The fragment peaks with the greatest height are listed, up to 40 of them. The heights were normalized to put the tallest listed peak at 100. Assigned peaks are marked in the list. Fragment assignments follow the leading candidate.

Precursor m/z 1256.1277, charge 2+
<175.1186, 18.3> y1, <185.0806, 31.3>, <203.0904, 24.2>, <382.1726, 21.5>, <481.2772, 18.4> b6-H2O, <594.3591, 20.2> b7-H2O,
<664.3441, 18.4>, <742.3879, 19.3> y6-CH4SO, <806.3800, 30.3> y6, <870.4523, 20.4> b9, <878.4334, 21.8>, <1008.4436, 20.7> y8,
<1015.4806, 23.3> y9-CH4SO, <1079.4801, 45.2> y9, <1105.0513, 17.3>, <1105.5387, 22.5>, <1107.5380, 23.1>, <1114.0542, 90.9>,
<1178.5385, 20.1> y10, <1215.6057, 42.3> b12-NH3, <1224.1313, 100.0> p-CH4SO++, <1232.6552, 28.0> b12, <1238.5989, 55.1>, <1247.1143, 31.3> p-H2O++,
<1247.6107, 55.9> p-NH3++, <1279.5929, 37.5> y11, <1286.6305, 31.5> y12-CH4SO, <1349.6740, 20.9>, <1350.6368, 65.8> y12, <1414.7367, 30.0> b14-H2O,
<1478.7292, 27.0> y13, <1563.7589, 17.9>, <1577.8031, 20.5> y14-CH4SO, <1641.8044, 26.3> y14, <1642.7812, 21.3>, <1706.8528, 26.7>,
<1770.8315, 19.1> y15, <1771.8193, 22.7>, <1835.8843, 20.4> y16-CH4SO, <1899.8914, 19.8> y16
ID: AALAATLEEYKATVASDQIEM[Oxidation]NR, 99%
Mods: oxidation on M21 | Formula: C106H175N29O39S | Theoretical neutral mass: 2510.2323 Da | Matched intensity: 65% | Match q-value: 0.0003 | Species: Homo sapiens | Order not shown by the fragments: A1-L7, S16-D17, Q18-N22

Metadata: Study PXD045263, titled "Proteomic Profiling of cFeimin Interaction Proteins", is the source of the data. Sample: Homo sapiens. Sample conditions: strain: HSkMC; material: skeletal muscle cells; genotype: overexpression of Flag-tagged cFeimin; treatment: adenoviral infection; bait Flag-cFeimin; time: 48 h differentiation; extract: anti-Flag (DYKDDDK) agarose pull-down; fraction: gel region 75-150 kDa. The sample was digested using trypsin. Fragment spectra were generated by HCD and measured on Orbitrap Fusion.